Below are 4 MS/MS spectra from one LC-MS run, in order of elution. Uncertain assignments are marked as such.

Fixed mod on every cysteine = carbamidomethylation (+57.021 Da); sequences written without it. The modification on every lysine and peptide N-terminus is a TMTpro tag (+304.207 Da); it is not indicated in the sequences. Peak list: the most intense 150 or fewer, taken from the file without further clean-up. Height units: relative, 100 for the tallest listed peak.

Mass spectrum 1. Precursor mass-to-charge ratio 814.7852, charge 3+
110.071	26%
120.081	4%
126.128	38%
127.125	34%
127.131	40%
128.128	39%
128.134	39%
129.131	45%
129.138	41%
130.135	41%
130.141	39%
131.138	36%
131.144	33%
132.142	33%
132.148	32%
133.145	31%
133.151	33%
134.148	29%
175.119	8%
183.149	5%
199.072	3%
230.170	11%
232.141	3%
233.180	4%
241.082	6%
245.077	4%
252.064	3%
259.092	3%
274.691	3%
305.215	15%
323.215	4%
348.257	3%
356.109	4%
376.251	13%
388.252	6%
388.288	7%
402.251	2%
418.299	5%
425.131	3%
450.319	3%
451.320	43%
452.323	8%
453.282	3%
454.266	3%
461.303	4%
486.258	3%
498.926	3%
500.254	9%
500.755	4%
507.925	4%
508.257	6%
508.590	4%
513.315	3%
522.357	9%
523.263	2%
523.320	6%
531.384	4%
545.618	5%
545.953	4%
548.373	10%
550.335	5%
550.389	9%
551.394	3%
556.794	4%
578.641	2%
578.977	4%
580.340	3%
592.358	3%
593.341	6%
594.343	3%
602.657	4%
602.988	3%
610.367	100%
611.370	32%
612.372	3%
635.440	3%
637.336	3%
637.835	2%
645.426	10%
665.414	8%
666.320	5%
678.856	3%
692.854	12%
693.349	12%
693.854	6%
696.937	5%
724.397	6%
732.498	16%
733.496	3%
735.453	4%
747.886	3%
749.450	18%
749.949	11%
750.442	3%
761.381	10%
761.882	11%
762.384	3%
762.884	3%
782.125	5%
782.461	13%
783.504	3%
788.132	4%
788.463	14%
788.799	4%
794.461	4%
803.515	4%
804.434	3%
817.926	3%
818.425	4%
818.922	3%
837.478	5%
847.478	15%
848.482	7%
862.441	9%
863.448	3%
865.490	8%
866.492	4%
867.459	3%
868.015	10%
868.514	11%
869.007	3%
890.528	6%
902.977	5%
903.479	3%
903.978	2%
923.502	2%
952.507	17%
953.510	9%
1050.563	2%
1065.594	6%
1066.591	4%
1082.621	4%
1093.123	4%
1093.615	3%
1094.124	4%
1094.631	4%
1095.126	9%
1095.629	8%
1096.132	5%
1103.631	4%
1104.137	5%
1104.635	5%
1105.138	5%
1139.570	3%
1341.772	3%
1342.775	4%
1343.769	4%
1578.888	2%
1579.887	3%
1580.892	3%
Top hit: AFGSGIDIKPGT[Phospho]PPIAGR 99%
Molecular formula: C95[13C]14H179N24[15N]4O32P
Observed mass: 2441.334 Da
Matched peaks: 175.12 [y1], 232.14 [y2], 513.32 [y5], 610.37 [y6], 376.25 [b1], 523.32 [b2], 580.34 [b3], 724.40 [b5], 837.48 [b6], 952.51 [b7], 1065.59 [b8], 749.45 [b9^2], 593.34 [y6-NH3], 847.48 [y9-H3PO4], 696.94 [y11-H3PO4^2], 923.50 [y15-NH3^2], 348.26 [a1], 782.13 [p-H3PO4^3], 120.08 [immonium F], 305.22 [tag ion], 126.13 [tag reporter], 127.13 [tag reporter], 127.13 [tag reporter], 128.13 [tag reporter], 128.13 [tag reporter], 129.13 [tag reporter], 129.14 [tag reporter], 130.14 [tag reporter], 130.14 [tag reporter], 131.14 [tag reporter], 131.14 [tag reporter], 132.14 [tag reporter], 132.15 [tag reporter], 133.15 [tag reporter], 133.15 [tag reporter], 134.15 [tag reporter], 594.34 [y6-NH3 iso1], 611.37 [y6 iso1], 612.37 [y6 iso2], 749.95 [b9^2 iso1], 782.46 [p-H3PO4^3 iso1], 848.48 [y9-H3PO4 iso1], 953.51 [b7 iso1], 1066.59 [b8 iso1]

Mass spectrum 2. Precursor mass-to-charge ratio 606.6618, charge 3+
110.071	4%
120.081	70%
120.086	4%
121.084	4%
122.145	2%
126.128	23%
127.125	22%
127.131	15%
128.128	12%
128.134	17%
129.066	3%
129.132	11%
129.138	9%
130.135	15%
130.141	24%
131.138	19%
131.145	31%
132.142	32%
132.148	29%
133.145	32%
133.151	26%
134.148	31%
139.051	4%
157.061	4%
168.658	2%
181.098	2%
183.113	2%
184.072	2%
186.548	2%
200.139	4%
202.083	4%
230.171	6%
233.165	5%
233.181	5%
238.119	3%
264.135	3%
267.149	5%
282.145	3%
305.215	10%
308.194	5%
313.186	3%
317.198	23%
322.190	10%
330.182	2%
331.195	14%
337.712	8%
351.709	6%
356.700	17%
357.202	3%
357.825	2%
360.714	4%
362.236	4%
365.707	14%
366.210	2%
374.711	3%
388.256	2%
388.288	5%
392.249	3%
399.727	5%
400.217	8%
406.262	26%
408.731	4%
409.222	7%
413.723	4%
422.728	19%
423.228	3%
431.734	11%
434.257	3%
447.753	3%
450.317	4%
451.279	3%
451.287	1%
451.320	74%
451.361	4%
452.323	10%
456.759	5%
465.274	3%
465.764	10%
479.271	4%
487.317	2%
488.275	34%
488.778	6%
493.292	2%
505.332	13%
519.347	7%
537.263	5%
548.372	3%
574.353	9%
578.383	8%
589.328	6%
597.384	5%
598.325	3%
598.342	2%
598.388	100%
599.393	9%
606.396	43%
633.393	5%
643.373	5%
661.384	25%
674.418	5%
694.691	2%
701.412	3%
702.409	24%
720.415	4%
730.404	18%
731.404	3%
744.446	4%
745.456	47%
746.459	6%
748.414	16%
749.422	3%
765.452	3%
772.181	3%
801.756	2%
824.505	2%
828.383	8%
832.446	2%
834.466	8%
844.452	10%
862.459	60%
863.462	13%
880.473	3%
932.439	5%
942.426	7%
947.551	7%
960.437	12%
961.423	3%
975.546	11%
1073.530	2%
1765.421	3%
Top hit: TVS[Phospho]SSNLFFK 80%; TVSS[Phospho]SNLFFK 20%
Observed mass: 1816.964 Da
Matched peaks under the best match: 451.32 [y1], 598.39 [y2], 745.46 [y3], 406.26 [b1], 505.33 [b2], 960.44 [b6], 1073.53 [b7], 487.32 [b2-H2O], 574.35 [b3-H3PO4], 661.38 [b4-H3PO4], 748.41 [b5-H3PO4], 828.38 [b5-H2O], 862.46 [b6-H3PO4], 942.43 [b6-H2O], 975.55 [b7-H3PO4], 932.44 [a6], 184.07 [SN-H2O internal], 202.08 [SN internal], 120.08 [immonium F], 305.22 [tag ion], 126.13 [tag reporter], 127.13 [tag reporter], 127.13 [tag reporter], 128.13 [tag reporter], 128.13 [tag reporter], 129.13 [tag reporter], 129.14 [tag reporter], 130.14 [tag reporter], 130.14 [tag reporter], 131.14 [tag reporter], 131.15 [tag reporter], 132.14 [tag reporter], 132.15 [tag reporter], 133.15 [tag reporter], 133.15 [tag reporter], 134.15 [tag reporter], 121.08 [immonium F iso1], 452.32 [y1 iso1], 599.39 [y2 iso1], 746.46 [y3 iso1], 749.42 [b5-H3PO4 iso1], 863.46 [b6-H3PO4 iso1]

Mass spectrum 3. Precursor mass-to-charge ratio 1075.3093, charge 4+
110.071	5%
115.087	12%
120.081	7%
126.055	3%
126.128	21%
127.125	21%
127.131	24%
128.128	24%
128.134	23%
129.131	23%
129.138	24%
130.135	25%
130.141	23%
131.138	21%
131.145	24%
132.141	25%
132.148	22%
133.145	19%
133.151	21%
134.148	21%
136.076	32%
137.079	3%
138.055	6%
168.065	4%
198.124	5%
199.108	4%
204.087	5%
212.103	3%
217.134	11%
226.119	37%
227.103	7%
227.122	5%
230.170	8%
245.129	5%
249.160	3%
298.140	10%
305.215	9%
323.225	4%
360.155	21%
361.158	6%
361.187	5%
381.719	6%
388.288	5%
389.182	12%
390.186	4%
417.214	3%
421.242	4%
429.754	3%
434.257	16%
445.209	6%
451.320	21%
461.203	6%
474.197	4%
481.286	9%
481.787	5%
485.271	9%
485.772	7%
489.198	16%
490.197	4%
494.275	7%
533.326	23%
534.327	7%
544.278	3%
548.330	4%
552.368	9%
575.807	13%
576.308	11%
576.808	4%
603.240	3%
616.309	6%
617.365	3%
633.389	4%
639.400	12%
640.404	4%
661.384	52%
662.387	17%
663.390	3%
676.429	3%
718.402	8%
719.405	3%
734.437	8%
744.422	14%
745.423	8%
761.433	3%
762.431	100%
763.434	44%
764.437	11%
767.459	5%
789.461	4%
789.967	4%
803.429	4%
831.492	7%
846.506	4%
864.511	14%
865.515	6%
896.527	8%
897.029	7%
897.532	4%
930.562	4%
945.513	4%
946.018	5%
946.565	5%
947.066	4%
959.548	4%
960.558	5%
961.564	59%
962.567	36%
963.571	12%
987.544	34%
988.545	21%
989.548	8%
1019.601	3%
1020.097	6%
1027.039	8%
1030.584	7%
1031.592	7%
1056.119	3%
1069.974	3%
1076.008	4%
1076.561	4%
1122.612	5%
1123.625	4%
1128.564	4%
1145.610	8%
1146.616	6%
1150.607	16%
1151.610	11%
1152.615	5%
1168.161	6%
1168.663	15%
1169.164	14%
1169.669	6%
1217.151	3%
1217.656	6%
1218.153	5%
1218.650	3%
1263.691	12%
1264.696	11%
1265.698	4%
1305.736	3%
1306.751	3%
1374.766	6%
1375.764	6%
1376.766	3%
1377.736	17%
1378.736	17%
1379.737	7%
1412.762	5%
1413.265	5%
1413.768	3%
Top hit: EVQTPQYLNPFDEPEAFVTIKDS[Phospho]PPQSTK 99%
Molecular formula: C173[13C]21H301N38[15N]6O62P
Observed mass: 4297.208 Da
Matched peaks: 451.32 [y1], 552.37 [y2], 639.40 [y3], 767.46 [y4], 864.51 [y5], 961.56 [y6], 481.29 [y6^2], 1128.56 [y7], 945.51 [y11^2], 1217.15 [y16^2], 434.26 [b1], 533.33 [b2], 661.38 [b3], 762.43 [b4], 987.54 [b6], 1150.61 [b7], 1263.69 [b8], 1377.74 [b9], 846.51 [y5-H2O], 1030.58 [y7-H3PO4], 1145.61 [y8-H3PO4], 789.46 [y9-H3PO4^2], 896.53 [y11-H3PO4^2], 1019.60 [y13-H3PO4^2], 1168.16 [y16-H3PO4^2], 744.42 [b4-H2O], 633.39 [a3], 734.44 [a4], 959.55 [a6], 1122.61 [a7], 198.12 [PQ-CO internal], 199.11 [TP internal], 212.10 [NP internal], 217.13 [PF-CO internal], 226.12 [PQ internal], 227.10 [EP internal], 245.13 [PF internal], 298.14 [PEA internal], 360.16 [PFD internal], 389.18 [PQY internal], 445.21 [PEAF internal], 474.20 [NPFD internal], 489.20 [PFDE internal], 544.28 [PEAFV internal], 616.31 [PQYLN internal], 120.08 [immonium F], 136.08 [immonium Y], 305.22 [tag ion], 126.13 [tag reporter], 127.13 [tag reporter], 127.13 [tag reporter], 128.13 [tag reporter], 128.13 [tag reporter], 129.13 [tag reporter], 129.14 [tag reporter], 130.14 [tag reporter], 130.14 [tag reporter], 131.14 [tag reporter], 131.15 [tag reporter], 132.14 [tag reporter], 132.15 [tag reporter], 133.15 [tag reporter], 133.15 [tag reporter], 134.15 [tag reporter], 137.08 [immonium Y iso1], 227.12 [PQ internal iso1], 361.16 [PFD internal iso1], 390.19 [PQY internal iso1], 481.79 [y6^2 iso1], 490.20 [PFDE internal iso1], 534.33 [b2 iso1], 640.40 [y3 iso1], 662.39 [b3 iso1], 663.39 [b3 iso2], 745.42 [b4-H2O iso1], 763.43 [b4 iso1], 764.44 [b4 iso2], 789.97 [y9-H3PO4^2 iso1], 865.52 [y5 iso1], 897.03 [y11-H3PO4^2 iso1], 897.53 [y11-H3PO4^2 iso2], 946.02 [y11^2 iso1], 960.56 [a6 iso1], 962.57 [y6 iso1], 963.57 [y6 iso2], 988.55 [b6 iso1], 989.55 [b6 iso2], 1020.10 [y13-H3PO4^2 iso1], 1031.59 [y7-H3PO4 iso1], 1146.62 [y8-H3PO4 iso1], 1151.61 [b7 iso1], 1152.62 [b7 iso2], 1168.66 [y16-H3PO4^2 iso1], 1169.16 [y16-H3PO4^2 iso2], 1169.67 [y16-H3PO4^2 iso3], 1217.66 [y16^2 iso1], 1218.15 [y16^2 iso2], 1218.65 [y16^2 iso3], 1264.70 [b8 iso1], 1265.70 [b8 iso2], 1378.74 [b9 iso1], 1379.74 [b9 iso2]

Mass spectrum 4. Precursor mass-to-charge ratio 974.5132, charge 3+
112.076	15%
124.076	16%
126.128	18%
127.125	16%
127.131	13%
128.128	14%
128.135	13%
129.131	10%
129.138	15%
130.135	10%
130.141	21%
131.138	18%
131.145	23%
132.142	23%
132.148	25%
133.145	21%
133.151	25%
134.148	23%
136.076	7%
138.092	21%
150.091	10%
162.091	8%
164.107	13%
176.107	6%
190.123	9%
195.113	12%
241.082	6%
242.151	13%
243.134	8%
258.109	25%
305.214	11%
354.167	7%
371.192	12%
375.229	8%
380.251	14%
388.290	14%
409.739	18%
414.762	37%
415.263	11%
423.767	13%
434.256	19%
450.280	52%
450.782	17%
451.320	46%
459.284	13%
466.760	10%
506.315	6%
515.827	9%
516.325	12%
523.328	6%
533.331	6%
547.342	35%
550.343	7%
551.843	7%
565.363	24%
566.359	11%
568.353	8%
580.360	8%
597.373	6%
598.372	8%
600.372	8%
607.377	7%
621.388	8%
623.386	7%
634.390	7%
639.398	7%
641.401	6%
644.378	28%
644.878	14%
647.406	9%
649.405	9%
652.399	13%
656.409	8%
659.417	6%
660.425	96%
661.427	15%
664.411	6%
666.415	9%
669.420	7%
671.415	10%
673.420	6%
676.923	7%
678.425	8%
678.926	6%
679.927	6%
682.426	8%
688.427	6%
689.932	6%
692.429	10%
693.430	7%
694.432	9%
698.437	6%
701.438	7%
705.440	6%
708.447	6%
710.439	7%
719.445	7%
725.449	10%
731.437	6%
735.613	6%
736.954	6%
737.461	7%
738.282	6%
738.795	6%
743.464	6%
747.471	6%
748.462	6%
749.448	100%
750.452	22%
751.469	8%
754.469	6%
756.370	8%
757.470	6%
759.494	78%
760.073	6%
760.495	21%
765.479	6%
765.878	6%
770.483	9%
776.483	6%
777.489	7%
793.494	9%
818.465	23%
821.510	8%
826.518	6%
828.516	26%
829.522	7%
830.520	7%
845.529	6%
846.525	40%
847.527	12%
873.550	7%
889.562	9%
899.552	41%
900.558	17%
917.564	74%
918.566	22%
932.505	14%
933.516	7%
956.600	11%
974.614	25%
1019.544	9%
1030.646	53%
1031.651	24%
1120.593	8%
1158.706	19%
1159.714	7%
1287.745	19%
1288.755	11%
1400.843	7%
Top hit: ELLVSALQELESSTSNS[Phospho]PSNK 90%
Molecular formula: C109[13C]14H208N27[15N]4O47P
Observed mass: 2920.518 Da
Matched peaks: 451.32 [y1], 565.36 [y2], 652.40 [y3], 749.45 [y4], 375.23 [y4^2], 434.26 [b1], 547.34 [b2], 660.43 [b3], 759.49 [b4], 846.53 [b5], 917.56 [b6], 1030.65 [b7], 1158.71 [b8], 1287.75 [b9], 1400.84 [b10], 634.39 [y3-H2O], 731.44 [y4-H2O], 818.47 [y5-H3PO4], 409.74 [y5-H3PO4^2], 932.51 [y6-H3PO4], 466.76 [y6-H3PO4^2], 1019.54 [y7-H3PO4], 1120.59 [y8-H3PO4], 828.52 [b5-H2O], 899.55 [b6-H2O], 889.56 [a6], 242.15 [LQ internal], 243.13 [EL internal], 258.11 [QE internal], 371.19 [LQE internal], 305.21 [tag ion], 126.13 [tag reporter], 127.13 [tag reporter], 127.13 [tag reporter], 128.13 [tag reporter], 128.14 [tag reporter], 129.13 [tag reporter], 129.14 [tag reporter], 130.14 [tag reporter], 130.14 [tag reporter], 131.14 [tag reporter], 131.15 [tag reporter], 132.14 [tag reporter], 132.15 [tag reporter], 133.15 [tag reporter], 133.15 [tag reporter], 134.15 [tag reporter], 661.43 [b3 iso1], 750.45 [y4 iso1], 760.50 [b4 iso1], 829.52 [b5-H2O iso1], 830.52 [b5-H2O iso2], 847.53 [b5 iso1], 900.56 [b6-H2O iso1], 918.57 [b6 iso1], 933.52 [y6-H3PO4 iso1], 1031.65 [b7 iso1], 1159.71 [b8 iso1], 1288.76 [b9 iso1]

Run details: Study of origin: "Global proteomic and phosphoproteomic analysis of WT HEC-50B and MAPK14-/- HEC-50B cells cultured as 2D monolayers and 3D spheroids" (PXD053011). The sample was sourced from Homo sapiens. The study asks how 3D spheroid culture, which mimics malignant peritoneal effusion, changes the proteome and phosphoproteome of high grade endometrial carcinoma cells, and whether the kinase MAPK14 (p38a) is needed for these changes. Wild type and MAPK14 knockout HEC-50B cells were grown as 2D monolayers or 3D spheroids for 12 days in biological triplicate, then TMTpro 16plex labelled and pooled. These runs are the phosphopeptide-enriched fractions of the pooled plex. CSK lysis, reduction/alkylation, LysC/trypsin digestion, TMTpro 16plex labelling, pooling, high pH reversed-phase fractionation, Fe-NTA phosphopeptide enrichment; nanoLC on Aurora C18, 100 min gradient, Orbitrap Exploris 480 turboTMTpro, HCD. Conditions of this sample: strain: HEC-50B; material: cells; time: 12 days culture; extract: phosphopeptides (Fe-NTA enrichment); mixed conditions: wild type and MAPK14 knockout, 2D monolayer and 3D spheroid; fraction: 4. Protein cleavage by trypsin. MS instrument: Orbitrap Exploris 480 | fragmentation: HCD.